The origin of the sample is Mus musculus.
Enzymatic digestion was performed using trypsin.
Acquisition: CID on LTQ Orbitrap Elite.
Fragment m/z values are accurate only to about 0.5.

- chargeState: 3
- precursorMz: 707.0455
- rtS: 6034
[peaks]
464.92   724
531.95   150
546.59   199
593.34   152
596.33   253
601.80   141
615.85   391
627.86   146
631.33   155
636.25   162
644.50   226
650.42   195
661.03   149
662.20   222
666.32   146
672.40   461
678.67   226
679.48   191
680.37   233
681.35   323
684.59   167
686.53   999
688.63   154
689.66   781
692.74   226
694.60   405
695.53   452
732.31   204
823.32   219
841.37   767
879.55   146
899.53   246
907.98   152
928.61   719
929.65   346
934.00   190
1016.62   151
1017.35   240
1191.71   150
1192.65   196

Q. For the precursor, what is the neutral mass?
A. Result 2118.115 Da; calc: (m/z − 1.00728) × 3.

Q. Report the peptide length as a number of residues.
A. Peptide length = 19 residues.

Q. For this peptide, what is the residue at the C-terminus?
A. Lysine, written K.

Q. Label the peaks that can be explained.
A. {"546.59": "y6", "732.31": "y7 +W", "928.61": "y9 +PV", "464.92": "y9²⁺", "899.53": "b8", "531.95": "b9²⁺ +Y", "1191.71": "b10 +E", "596.33": "b10²⁺", "694.60": "b12²⁺ +PV", "823.32": "b14²⁺ +WA", "879.55": "b15²⁺ +I", "907.98": "b16²⁺ +G", "929.65": "y9 iso1"}

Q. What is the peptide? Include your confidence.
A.
1. DWSKVVLAYEPVWAIGTGK (confidence 99%)

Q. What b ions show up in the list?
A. b8, b9, b10, b12, b14, b15 and b16.

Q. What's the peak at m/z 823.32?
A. Ion: b14²⁺. m/z: 823.32. Corresponds to the first 14 residues (DWSKVVLAYEPVWA), charge 2+.

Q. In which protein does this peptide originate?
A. Triosephosphate isomerase (Tpi1, P17751), residues 157 to 175.